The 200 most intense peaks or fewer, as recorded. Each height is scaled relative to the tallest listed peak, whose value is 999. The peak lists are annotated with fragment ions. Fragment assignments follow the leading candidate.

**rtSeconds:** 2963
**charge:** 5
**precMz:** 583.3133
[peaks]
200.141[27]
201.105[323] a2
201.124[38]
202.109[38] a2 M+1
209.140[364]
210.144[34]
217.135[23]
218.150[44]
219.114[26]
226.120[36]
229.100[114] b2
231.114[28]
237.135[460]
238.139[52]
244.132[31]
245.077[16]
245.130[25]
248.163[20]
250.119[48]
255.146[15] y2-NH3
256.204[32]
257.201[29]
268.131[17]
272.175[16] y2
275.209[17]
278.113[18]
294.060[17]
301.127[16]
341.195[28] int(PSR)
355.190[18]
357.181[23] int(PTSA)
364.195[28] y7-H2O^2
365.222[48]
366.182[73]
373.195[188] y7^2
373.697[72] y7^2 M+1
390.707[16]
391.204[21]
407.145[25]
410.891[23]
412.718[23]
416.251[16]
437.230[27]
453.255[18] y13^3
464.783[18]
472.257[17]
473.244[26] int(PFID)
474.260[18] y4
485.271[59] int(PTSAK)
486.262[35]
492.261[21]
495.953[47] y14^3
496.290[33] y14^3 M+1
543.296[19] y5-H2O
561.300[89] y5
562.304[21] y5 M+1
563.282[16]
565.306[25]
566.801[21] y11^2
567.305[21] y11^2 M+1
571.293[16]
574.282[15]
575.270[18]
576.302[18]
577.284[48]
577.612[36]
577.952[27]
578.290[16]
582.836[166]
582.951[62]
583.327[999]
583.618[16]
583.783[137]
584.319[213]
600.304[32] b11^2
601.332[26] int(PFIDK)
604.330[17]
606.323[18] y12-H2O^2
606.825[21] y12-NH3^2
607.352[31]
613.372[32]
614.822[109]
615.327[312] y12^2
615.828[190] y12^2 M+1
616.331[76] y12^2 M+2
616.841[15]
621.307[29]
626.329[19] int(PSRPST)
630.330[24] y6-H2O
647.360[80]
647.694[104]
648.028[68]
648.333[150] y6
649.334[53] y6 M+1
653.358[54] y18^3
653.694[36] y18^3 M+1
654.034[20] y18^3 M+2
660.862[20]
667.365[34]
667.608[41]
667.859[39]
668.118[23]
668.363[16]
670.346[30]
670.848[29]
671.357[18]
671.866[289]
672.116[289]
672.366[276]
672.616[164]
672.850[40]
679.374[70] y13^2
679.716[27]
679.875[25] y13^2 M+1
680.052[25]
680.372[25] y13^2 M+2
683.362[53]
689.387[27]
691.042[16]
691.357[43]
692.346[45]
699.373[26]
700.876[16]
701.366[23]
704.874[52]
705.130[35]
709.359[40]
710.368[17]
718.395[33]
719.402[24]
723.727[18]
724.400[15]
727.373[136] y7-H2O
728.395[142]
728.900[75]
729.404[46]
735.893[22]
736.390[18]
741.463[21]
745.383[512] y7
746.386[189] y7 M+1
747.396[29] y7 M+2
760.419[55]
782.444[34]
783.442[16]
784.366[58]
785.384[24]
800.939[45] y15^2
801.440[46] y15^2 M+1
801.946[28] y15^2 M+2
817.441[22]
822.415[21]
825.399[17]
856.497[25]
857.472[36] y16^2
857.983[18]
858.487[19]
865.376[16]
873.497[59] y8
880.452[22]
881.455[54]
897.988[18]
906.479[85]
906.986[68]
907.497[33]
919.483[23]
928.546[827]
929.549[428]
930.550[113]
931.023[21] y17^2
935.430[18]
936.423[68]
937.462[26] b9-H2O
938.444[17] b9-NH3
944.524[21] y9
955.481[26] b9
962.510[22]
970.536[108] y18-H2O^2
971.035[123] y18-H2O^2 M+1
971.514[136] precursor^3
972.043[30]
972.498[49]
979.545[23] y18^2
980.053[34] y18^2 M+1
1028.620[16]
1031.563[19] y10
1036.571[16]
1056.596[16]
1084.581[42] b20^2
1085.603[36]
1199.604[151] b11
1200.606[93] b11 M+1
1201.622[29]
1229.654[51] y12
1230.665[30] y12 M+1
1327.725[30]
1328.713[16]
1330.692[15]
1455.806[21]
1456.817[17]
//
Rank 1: PMPSRPSTTPFIDKKPTSAKPSSTTPR
Match probability: 0.90
Calculated mass: 2911.5226 Da
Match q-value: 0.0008
Protein's organism: Homo sapiens

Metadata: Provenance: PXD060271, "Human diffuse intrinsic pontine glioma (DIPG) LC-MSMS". Derived from Homo sapiens. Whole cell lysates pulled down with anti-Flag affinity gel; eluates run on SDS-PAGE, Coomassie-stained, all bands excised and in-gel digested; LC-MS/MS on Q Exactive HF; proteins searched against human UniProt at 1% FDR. Proteins were subjected to digestion with trypsin. Fragment spectra were generated by HCD and measured on Q Exactive HF.